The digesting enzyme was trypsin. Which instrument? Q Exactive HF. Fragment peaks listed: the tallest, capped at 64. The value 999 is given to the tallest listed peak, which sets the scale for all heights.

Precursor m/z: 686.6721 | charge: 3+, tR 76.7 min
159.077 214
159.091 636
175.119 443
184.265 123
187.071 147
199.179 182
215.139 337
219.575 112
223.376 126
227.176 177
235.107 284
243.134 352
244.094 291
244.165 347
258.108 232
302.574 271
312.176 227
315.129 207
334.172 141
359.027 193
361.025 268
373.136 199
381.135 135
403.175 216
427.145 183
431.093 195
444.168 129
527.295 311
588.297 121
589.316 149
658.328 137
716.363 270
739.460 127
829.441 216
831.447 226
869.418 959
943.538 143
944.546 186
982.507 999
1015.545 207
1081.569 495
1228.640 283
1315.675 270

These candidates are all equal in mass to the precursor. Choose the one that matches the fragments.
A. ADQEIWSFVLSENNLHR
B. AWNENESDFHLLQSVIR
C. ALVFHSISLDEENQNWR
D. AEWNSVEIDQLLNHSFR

A, peptide ADQEIWSFVLSENNLHR.

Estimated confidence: 0.99
Peak annotations:
ion	m/z
a(2)	159.077
imm(W)	159.091
y(1)	175.119
b(2)	187.071
EI-CO internal	215.139
SF internal	235.107
EI internal	243.134
DQ internal	244.094
QE internal	258.108
y(2)	312.176
b(3)	315.129
SFV internal	334.172
DQE internal	373.136
b(4)-NH3	427.145
b(4)	444.168
y(7)	869.418
y(8)	982.507
y(9)	1081.569
y(10)	1228.640
y(11)	1315.675